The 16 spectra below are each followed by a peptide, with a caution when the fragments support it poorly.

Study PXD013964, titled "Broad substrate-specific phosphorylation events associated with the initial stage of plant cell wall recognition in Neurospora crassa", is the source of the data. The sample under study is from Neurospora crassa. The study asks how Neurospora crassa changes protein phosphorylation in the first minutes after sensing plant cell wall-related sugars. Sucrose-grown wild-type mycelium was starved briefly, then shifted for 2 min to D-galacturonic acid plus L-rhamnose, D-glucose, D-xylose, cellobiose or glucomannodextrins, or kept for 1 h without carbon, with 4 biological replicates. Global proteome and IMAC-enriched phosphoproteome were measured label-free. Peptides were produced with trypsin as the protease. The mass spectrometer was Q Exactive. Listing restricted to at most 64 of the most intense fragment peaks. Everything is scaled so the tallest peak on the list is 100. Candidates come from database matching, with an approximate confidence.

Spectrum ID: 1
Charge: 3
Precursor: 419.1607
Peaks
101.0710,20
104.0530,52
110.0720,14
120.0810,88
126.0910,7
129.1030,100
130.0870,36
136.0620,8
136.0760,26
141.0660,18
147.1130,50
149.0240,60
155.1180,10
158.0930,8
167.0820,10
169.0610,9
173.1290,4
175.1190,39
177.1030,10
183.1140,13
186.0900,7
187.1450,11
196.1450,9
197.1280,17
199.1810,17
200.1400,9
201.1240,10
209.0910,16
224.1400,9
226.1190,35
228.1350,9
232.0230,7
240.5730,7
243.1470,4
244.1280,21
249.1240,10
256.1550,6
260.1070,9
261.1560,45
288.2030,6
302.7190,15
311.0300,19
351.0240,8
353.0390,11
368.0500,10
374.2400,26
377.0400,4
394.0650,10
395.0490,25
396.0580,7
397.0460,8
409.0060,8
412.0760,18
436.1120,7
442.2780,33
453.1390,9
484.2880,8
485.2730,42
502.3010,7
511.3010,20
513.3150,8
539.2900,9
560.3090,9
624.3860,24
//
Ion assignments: -
Top hit: no reliable match
Measured neutral mass: 1254.460 Da

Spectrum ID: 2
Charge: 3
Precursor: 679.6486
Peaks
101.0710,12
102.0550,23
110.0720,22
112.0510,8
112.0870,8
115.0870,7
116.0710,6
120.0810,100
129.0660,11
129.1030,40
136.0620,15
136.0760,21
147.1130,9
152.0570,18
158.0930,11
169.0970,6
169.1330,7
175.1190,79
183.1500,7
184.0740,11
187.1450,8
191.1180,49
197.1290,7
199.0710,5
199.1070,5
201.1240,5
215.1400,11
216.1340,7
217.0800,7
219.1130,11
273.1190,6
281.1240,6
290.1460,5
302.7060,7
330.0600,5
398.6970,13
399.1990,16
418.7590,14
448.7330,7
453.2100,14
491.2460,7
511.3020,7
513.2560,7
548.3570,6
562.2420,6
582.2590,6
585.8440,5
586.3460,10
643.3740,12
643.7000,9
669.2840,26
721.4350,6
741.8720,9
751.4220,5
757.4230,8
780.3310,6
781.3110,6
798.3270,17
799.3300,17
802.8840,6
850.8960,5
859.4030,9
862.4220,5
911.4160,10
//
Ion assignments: a1 101.0710 | immonium E 102.0550 | immonium H 110.0720 | immonium R-NH3 112.0870 | immonium F 120.0810 | y1-NH3 158.0930 | y1 175.1190 | y4 548.3570
Top hit: QPLADHS[Phospho]DSSEEIILFR (0.10); QPLADHSDS[Phospho]SEEIILFR (0.10); QPLADHSDSS[Phospho]EEIILFR (0.05); none of these (0.75)
Measured neutral mass: 2035.924 Da

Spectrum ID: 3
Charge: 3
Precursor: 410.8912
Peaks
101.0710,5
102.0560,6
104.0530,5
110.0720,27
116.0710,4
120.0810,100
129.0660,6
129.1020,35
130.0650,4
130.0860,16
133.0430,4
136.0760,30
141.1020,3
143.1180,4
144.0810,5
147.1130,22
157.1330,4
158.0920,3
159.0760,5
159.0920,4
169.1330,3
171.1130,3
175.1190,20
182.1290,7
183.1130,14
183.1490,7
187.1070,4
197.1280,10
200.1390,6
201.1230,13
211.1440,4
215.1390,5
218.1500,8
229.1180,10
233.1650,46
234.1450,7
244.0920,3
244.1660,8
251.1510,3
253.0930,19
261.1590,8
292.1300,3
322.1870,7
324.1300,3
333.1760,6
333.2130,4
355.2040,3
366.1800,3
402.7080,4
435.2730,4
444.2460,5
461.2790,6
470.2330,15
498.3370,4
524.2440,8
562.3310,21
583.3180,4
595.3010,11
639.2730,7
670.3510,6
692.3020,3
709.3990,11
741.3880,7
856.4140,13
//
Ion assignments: immonium H 110.0720 | immonium F 120.0810 | y1-H2O 129.1020 | y1-NH3 130.0860 | y1 147.1130 | internal-AS 159.0760 | y2-H2O 200.1390 | y2-NH3 201.1230 | y2 218.1500 | internal-LD 229.1180 | a2 233.1650 | internal-IH 251.1510 | internal-HD 253.0930 | b2 261.1590 | internal-HDA 324.1300 | y3 333.1760 | y4 470.2330 | y5 583.3180 | y6 670.3510 | y7 741.3880 | y8 856.4140
Top hit: IFLDASIHDAK at M+1 (0.90)
Backbone bonds with an ion: 9 of 10
Measured neutral mass: 1229.652 Da (M+1 peak)
Residues the ladder does not order: I1-F2

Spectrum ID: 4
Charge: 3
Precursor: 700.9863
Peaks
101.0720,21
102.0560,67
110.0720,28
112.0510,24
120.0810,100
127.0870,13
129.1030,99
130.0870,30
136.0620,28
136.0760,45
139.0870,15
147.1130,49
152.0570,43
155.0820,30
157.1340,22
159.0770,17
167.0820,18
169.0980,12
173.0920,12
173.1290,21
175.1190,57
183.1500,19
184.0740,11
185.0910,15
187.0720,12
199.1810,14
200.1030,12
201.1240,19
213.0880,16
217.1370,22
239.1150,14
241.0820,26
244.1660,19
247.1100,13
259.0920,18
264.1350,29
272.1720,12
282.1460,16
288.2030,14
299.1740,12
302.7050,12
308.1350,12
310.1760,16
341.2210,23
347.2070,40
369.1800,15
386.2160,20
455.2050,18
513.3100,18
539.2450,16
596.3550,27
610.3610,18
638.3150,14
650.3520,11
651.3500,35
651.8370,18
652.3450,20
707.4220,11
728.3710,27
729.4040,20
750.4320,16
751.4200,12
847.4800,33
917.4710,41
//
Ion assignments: -
Top hit: unassigned
Measured neutral mass: 2099.937 Da

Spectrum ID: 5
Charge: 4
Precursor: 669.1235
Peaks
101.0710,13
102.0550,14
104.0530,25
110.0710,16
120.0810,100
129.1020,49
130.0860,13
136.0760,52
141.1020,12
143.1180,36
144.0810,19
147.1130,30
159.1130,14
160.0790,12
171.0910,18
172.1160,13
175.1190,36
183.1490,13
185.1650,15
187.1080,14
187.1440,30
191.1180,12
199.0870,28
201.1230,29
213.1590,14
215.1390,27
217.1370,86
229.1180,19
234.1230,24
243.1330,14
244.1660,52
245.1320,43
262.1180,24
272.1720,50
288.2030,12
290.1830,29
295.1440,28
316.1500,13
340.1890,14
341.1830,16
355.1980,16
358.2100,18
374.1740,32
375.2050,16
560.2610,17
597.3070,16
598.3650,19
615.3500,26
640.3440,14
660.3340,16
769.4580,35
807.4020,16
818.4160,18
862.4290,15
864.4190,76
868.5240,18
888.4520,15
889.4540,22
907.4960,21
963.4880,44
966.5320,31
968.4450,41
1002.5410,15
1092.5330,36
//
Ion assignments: immonium M 104.0530 | y1-H2O 129.1020 | y1-NH3 130.0860 | immonium Y 136.0760 | y1 147.1130 | a2 187.1440 | b2 215.1390 | y2 244.1660 | y4 2+ 245.1320 | y3-NH3 341.1830 | y3 358.2100 | y16 2+ 888.4520
Top hit: TLGLKVTAIKIDPYINVDAGTMNPK at M+1 (0.80); none of these (0.20)
Measured neutral mass: 2672.465 Da (M+1 peak)

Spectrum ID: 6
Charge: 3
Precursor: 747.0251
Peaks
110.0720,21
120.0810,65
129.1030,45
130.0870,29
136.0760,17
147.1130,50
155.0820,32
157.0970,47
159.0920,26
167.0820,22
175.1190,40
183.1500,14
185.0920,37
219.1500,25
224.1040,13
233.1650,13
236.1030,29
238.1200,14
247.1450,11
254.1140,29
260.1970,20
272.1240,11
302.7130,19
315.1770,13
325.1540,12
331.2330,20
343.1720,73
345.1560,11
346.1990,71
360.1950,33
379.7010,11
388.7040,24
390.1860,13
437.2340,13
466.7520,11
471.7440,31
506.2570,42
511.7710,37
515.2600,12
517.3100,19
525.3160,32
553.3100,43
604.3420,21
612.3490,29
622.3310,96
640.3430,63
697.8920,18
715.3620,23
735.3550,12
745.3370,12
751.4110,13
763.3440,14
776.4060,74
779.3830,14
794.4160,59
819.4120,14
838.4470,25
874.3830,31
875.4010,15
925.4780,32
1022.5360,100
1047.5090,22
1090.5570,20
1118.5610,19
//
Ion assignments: -
Top hit: no peptide assigned
Measured neutral mass: 2238.053 Da

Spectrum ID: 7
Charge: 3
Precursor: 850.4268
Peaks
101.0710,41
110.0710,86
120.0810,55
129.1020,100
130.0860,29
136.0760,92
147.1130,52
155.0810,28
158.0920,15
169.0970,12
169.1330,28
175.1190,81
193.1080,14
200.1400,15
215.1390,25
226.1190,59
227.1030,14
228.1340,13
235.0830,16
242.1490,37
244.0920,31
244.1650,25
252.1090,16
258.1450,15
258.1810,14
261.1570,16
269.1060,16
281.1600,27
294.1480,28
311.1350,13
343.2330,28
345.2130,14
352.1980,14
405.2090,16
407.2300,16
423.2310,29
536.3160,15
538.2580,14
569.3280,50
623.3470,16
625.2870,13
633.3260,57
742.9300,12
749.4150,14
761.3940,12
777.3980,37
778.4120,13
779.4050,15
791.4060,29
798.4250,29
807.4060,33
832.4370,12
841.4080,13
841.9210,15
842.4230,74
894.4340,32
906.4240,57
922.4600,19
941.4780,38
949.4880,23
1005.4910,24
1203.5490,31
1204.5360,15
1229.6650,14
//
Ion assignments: -
Top hit: unknown
Measured neutral mass: 2548.259 Da

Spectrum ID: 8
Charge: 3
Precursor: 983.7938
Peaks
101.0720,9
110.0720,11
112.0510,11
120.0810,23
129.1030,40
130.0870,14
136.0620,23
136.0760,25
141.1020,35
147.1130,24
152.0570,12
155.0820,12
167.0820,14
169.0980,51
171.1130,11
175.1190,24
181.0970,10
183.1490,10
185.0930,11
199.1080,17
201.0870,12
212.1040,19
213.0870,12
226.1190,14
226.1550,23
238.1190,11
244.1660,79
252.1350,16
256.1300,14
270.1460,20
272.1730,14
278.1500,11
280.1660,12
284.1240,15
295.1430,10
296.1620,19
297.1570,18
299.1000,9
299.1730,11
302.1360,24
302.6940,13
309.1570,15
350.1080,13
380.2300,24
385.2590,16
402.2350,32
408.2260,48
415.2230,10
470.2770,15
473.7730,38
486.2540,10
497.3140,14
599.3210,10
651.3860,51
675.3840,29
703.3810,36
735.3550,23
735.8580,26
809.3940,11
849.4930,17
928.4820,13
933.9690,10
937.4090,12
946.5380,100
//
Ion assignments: -
Top hit: no confident match
Measured neutral mass: 2948.360 Da

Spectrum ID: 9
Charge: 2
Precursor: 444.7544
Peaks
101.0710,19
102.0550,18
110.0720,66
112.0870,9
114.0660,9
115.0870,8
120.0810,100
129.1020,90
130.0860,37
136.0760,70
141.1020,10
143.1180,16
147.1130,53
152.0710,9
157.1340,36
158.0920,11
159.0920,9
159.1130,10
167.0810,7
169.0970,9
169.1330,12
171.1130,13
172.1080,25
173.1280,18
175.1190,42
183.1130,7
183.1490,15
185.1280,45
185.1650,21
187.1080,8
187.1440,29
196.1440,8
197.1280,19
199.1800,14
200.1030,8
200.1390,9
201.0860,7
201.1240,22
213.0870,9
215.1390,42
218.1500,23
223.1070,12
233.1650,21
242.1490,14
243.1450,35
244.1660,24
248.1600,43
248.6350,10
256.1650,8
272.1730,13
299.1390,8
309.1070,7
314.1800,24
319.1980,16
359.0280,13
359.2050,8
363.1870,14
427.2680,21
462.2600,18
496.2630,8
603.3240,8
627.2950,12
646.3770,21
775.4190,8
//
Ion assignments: immonium E 102.0550 | y1-H2O 129.1020 | y1-NH3 130.0860 | y1 147.1130 | a2 215.1390 | y2 248.1600 | y3 363.1870 | y4 462.2600 | y6 646.3770 | y7 775.4190
Top hit: LEALVDTK (0.95)
Error: -2.4 ppm
Backbone bonds with an ion: 6 of 7
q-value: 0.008
Measured neutral mass: 887.494 Da
Residues the ladder does not order: A3-L4

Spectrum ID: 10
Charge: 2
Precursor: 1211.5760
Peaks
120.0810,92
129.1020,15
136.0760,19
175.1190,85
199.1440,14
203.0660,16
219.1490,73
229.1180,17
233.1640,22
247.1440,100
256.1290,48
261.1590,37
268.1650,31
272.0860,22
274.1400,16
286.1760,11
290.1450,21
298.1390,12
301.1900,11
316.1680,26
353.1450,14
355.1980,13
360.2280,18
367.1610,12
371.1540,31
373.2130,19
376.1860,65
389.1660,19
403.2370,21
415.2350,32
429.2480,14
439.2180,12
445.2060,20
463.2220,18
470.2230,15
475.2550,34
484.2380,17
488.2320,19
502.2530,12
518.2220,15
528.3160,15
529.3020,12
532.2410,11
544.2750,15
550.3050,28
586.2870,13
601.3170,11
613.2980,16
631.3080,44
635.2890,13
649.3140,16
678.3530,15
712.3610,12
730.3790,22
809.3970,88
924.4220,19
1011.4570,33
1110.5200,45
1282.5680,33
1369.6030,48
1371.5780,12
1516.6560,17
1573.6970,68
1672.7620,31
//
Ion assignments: -
Top hit: no peptide assigned
Measured neutral mass: 2421.137 Da

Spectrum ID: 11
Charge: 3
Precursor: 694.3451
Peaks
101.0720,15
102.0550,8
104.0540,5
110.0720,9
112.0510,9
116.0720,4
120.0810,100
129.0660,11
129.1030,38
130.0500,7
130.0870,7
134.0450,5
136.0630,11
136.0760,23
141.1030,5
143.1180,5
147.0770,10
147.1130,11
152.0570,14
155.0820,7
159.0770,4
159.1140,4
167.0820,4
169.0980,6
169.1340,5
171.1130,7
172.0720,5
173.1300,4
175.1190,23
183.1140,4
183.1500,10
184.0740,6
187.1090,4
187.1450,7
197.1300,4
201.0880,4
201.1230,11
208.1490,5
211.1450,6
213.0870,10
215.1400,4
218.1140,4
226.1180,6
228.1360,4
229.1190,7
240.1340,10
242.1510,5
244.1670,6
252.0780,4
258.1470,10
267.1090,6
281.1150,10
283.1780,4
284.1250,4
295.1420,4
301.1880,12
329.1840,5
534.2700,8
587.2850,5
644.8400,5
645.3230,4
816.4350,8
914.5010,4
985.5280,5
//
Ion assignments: -
Top hit: no confident match
Measured neutral mass: 2080.013 Da

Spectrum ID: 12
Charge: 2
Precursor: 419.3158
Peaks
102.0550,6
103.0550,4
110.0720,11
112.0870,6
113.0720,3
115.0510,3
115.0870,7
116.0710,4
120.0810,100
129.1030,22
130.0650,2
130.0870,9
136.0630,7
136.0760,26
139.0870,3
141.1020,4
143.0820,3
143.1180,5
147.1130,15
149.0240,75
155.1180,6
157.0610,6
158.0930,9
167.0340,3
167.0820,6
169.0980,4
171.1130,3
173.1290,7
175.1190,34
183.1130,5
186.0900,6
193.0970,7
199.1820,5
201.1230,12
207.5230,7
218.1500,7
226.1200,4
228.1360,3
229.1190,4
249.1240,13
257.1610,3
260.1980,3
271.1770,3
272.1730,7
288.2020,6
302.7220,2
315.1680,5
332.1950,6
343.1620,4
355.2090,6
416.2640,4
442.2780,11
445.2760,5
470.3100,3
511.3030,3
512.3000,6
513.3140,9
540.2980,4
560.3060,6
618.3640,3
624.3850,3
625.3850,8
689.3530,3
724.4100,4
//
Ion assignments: -
Top hit: no peptide assigned
Measured neutral mass: 836.617 Da

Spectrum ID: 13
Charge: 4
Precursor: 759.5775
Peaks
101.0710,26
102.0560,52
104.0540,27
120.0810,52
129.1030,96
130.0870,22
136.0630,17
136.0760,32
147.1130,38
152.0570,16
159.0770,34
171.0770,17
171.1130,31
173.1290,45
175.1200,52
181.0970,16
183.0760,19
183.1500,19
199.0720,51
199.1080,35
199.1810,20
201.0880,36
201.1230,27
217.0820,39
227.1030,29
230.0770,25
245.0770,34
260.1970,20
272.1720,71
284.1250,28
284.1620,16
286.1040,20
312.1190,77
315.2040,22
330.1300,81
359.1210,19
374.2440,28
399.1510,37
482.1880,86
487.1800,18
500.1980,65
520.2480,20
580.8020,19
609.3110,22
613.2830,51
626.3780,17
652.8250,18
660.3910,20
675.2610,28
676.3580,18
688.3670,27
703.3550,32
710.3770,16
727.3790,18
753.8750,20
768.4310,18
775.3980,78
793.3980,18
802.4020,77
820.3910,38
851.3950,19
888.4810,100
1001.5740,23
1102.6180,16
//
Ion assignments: -
Top hit: none found
Measured neutral mass: 3034.281 Da

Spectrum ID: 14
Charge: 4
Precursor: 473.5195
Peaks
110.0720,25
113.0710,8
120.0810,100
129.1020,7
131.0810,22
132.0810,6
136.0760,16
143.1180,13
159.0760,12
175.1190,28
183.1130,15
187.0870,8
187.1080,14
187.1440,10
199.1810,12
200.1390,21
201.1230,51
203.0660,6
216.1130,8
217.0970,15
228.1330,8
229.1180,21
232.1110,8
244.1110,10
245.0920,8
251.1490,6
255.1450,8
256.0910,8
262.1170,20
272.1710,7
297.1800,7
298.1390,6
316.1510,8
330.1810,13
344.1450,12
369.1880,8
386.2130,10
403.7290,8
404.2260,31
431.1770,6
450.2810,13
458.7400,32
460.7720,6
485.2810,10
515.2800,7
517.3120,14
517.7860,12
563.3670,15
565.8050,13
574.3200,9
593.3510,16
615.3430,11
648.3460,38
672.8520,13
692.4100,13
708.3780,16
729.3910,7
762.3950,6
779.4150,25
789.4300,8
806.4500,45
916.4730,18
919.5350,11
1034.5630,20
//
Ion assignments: -
Top hit: unknown
Measured neutral mass: 1890.049 Da

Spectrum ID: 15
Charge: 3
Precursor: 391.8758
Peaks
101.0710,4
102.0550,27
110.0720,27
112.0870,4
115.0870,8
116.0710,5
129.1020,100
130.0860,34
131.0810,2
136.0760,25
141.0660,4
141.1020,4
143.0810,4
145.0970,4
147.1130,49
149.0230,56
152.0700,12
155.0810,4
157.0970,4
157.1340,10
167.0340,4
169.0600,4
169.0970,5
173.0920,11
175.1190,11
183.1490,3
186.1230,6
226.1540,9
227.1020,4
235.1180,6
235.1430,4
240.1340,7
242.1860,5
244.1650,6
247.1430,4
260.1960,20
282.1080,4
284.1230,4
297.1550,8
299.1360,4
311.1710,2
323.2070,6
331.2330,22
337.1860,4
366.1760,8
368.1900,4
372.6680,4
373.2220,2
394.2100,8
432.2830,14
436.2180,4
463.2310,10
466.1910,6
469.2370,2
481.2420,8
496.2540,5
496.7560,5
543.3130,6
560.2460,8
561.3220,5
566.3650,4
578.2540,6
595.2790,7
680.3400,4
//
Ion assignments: a1 102.0550 | y1-H2O 129.1020 | y1-NH3 130.0860 | y1 147.1130 | b2-H2O 169.0600 | y2-H2O 242.1860 | y2 260.1960 | b3-H2O 297.1550 | internal-PSN 299.1360 | y3 331.2330 | b4-H2O 394.2100 | y4 432.2830 | b5-H2O 481.2420 | y5-H2O 543.3130 | y5 561.3220 | b6-H2O 595.2790
Top hit: EGKPSNETALK (0.98)
Error: +1.6 ppm
Backbone bonds with an ion: 5 of 10
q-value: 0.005
Measured neutral mass: 1172.606 Da
Residues the ladder does not order: E1-N6

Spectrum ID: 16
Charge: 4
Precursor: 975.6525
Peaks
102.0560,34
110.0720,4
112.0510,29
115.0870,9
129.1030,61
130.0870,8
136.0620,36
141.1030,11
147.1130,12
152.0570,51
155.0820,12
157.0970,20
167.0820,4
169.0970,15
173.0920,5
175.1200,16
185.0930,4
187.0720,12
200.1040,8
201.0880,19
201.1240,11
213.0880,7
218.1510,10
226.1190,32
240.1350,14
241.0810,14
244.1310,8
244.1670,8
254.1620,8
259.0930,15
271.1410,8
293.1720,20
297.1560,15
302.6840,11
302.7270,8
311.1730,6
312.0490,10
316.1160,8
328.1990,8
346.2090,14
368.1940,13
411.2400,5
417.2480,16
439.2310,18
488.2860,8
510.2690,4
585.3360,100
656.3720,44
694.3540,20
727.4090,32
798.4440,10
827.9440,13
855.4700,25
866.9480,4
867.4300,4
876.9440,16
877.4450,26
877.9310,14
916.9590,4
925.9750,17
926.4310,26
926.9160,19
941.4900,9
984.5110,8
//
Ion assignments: -
Top hit: no peptide assigned
Measured neutral mass: 3898.581 Da